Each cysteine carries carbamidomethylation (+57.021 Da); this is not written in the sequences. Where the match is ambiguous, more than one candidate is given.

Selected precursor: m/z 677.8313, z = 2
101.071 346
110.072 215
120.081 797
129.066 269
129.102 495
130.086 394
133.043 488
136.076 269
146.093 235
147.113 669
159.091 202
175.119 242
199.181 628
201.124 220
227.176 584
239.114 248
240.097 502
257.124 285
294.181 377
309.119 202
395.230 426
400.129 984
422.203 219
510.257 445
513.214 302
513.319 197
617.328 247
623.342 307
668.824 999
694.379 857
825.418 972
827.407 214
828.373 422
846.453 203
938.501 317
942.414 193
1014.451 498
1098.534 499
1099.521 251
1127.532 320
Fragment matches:
a1: 101.071
imm(F): 120.081
y1-H2O: 129.102
y1-NH3: 130.086
imm(C(cam)): 133.043
y1: 147.113
b2-H2O: 239.114
b2-NH3: 240.097
b2: 257.124
y2: 294.181
y3: 395.230
b3-NH3: 400.129
y4: 510.257
b4-NH3: 513.214
y5: 623.342
precursor-H2O²⁺: 668.824
y6: 694.379
y7: 825.418
b7-NH3: 828.373
y8: 938.501
b8-H2O: 942.414
y9: 1098.534
Assignment: QQCLMALDTFK (confidence 99%)
Modifications: only the fixed ones
Elemental formula: C58H95N15O18S2
Error: +4.4 ppm
Intensity explained: 68%
Source protein: CCAAT/enhancer-binding protein zeta (CEBPZ, Q03701)
Organism: Homo sapiens

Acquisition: The sample was prepared from Homo sapiens. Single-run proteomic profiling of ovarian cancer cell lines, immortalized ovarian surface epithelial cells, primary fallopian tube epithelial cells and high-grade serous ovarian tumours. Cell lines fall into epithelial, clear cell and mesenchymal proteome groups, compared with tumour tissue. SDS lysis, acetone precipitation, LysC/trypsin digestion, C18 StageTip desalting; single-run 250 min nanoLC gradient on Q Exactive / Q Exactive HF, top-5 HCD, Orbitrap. The sample: material: cell line; strain: OVISE. Enzymatic digestion was performed using trypsin. Precursors were fragmented using HCD.